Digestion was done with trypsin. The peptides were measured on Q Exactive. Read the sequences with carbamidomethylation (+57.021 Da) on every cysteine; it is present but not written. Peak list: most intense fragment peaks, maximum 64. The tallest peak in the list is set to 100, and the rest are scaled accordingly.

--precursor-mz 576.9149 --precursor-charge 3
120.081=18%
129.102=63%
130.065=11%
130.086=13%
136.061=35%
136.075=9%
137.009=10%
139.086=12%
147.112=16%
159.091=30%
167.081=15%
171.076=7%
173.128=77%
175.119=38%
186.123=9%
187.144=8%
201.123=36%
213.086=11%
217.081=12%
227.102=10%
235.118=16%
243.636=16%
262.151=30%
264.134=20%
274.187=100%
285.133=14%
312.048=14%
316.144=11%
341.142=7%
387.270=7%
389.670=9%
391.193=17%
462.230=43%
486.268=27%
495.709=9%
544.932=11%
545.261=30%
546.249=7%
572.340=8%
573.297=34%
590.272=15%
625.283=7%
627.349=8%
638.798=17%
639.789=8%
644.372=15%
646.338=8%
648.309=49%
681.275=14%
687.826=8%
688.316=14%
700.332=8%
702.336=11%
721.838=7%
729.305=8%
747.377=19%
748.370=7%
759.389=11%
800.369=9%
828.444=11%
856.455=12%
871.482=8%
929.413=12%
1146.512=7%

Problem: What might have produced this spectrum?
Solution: SLFHVS(+79.97)M(+15.99)EESPDVR (95%)

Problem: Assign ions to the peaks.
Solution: Imm-F (120.08), a2+ (173.13), y1+ (175.12), b2+ (201.12), y4++ (243.64), y2+ (274.19), y4+ (486.27), y5+ (573.30), y6+ (702.34), b7-H3PO4+ (800.37), b8-H3PO4+ (929.41), y10-H3PO4+ (1146.51)

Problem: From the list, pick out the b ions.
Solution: b2.

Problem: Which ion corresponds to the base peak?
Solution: m/z 274.187: y2+, the last 2 residues (VR), charge 1+.

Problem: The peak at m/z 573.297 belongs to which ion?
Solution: m/z 573.297 is assigned as y5+, that is, the last 5 residues (SPDVR), charge 1+.

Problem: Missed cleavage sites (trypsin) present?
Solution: Zero.